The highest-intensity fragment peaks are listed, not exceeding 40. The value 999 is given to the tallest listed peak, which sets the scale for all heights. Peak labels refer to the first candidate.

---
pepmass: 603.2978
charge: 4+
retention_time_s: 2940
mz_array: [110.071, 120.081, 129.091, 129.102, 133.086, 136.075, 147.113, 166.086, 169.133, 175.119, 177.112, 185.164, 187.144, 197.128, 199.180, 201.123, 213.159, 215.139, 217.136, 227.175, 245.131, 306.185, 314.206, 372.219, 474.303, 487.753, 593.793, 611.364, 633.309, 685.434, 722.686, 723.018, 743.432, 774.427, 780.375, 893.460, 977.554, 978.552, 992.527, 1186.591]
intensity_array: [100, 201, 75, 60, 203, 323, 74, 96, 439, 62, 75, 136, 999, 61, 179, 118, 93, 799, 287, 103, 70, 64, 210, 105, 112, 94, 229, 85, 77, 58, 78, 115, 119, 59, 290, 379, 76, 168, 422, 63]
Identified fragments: imm. H (110.071), imm. Y (136.075), y1 (175.119), a2 (217.136), b2 (245.131), y5++ (306.185), y4 (474.303), y8++ (487.753), y10++ (593.793), y5 (611.364), y19+++ (722.686), y19+++ isotope (723.018), y6 (774.427), y10 (1186.591)
Match: LMDIDSEHLGIPDAEYHSIVR (confidence 90%)
Formula: C105H164N28O35S; Backbone bonds with an ion: 7 of 20; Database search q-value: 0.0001; Order taken from the database: L1-M2, D3-I11, P12-D13, A14-E15, S18-V20

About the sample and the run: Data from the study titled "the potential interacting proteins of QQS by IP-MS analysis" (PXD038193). Species: Arabidopsis thaliana. The protease here was trypsin. MS2 spectra: HCD, acquired on LTQ.